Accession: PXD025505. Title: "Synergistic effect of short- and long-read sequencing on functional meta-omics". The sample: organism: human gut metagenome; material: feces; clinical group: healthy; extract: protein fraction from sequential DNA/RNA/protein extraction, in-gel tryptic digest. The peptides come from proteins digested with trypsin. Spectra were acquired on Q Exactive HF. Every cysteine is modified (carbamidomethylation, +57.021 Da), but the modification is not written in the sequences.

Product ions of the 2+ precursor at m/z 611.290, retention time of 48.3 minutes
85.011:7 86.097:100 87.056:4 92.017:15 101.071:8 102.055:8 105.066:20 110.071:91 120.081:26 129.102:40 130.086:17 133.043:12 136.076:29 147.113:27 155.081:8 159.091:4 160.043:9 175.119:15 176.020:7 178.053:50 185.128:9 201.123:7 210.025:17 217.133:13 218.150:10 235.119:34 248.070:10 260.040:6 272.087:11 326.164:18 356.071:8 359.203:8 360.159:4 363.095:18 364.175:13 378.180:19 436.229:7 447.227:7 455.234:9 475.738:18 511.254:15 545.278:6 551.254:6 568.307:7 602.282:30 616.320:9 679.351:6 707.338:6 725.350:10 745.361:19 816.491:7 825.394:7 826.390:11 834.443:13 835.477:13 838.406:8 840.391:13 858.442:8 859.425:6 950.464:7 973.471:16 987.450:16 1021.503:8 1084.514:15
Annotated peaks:
mz,ion
147.113,y1
218.150,y2
378.180,y3
840.391,y7
987.450,y8
1084.514,y9
235.119,b2
129.102,y1-H2O
130.086,y1-NH3
201.123,y2-NH3
364.175,b3-H2O
826.390,b7-H2O
602.282,parent-H2O++
707.338,internal PFDSFI
86.097,imm(L/I)
110.071,imm(H)
120.081,imm(F)
133.043,imm(C(cam))
Candidate peptides:
- HPFDSFICAK, very high
Modified residues: only the fixed ones | Molecular formula: C56H80N14O15S | Intensity explained: 48% | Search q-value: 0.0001 | Observed mass: 1220.565 Da | Order taken from the database: D4-I7